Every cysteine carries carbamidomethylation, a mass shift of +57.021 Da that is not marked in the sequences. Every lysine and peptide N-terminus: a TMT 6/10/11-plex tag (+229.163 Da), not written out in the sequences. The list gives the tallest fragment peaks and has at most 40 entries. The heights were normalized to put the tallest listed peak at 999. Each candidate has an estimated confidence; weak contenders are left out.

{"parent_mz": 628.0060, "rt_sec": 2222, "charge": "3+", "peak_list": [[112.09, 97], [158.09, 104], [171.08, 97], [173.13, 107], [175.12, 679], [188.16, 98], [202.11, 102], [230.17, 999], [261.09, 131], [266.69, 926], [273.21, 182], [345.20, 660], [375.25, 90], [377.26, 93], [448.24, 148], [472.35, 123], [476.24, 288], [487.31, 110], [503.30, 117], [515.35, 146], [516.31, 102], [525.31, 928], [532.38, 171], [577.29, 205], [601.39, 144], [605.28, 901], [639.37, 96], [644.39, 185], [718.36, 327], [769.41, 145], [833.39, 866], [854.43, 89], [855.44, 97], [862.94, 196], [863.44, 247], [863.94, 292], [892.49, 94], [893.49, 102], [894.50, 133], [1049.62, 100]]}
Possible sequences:
1. DMELDTSSIEKR, 0.99
Formula: C73[13C]8H138N18[15N]2O28S
Precursor mass error: +2.3 ppm
Bonds covered: 7 of 11
Protein: Ryanodine receptor 1 (Ryr1, E9PZQ0)
Residues: 2944-2955
Taxon: Mus musculus
Measured neutral mass: 1880.996 Da
Marked peaks:
175.12  y1
532.38  y2
266.69  y2^2
1049.62  y7
525.31  y7^2
639.37  y9^2
769.41  y11^2
345.20  b1
476.24  b2
605.28  b3
718.36  b4
833.39  b5
158.09  y1-17
515.35  y2-17
644.39  y3-17
516.31  y7-18^2
448.24  a2
577.29  a3
261.09  int(ME)
487.31  int(EK)
112.09  imm R-17
230.17  intact tag

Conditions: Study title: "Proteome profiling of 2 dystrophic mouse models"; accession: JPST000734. The sample originates from Mus musculus. Experimental condition: strain: C57BL/6 background; material: tibialis anterior muscle; health: mixed: healthy and Duchenne muscular dystrophy models; time: 80 weeks of age; multiplexed genotypes: wild type, mdx, mdx52 (3 mice each); fraction: IEF fraction 31. Cleaved with trypsin. Measured on Q Exactive (HCD).